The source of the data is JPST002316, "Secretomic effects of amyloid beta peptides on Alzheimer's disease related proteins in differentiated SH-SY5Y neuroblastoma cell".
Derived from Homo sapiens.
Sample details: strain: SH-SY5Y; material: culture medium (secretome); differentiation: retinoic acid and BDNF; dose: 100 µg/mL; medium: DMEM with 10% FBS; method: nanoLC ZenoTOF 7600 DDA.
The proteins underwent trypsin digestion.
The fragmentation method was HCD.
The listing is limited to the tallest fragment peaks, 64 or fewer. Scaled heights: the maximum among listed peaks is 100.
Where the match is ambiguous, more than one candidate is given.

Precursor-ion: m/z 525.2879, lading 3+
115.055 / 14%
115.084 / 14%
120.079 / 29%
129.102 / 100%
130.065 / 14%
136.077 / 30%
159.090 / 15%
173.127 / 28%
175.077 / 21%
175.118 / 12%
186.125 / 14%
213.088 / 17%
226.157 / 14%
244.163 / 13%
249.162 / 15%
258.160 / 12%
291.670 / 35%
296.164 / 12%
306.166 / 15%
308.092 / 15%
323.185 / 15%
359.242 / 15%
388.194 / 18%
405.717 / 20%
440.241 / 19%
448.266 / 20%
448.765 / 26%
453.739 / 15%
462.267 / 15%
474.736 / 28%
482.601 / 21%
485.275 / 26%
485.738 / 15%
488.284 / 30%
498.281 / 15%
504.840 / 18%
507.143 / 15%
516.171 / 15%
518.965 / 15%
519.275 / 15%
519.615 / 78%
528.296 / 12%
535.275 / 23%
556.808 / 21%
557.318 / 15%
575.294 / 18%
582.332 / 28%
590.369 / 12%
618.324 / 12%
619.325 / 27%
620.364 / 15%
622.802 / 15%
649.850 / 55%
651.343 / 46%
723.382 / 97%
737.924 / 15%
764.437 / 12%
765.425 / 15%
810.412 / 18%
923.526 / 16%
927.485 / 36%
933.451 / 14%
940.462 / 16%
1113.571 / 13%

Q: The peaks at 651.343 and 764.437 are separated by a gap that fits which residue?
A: The residue mass of leucine or isoleucine (L/I) is 113.084, which matches the gap of 113.094.

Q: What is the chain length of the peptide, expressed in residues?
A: 12 residues long.

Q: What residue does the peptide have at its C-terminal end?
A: R, arginine.

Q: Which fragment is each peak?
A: 175.118: y1 | 359.242: y3 | 488.284: y4 | 651.343: y5 | 764.437: y6 | 927.485: y7 | 528.296: y8^2+ | 556.808: y9^2+ | 649.850: y10^2+ | 723.382: y11^2+ | 519.275: b4 | 405.717: b6^2+ | 923.526: b7 | 462.267: b7^2+ | 258.160: b2-18 | 453.739: b7-17^2+ | 535.275: b8-17^2+ | 519.615: precursor-17^3+ | 186.125: internal-GK | 120.079: Imm-F | 136.077: Imm-Y | 159.090: Imm-W

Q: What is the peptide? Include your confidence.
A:
* KFWGKYLYEIAR (firm, 99%)

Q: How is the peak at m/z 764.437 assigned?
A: m/z 764.437 represents y6, namely the last 6 residues (LYEIAR), charge 1+.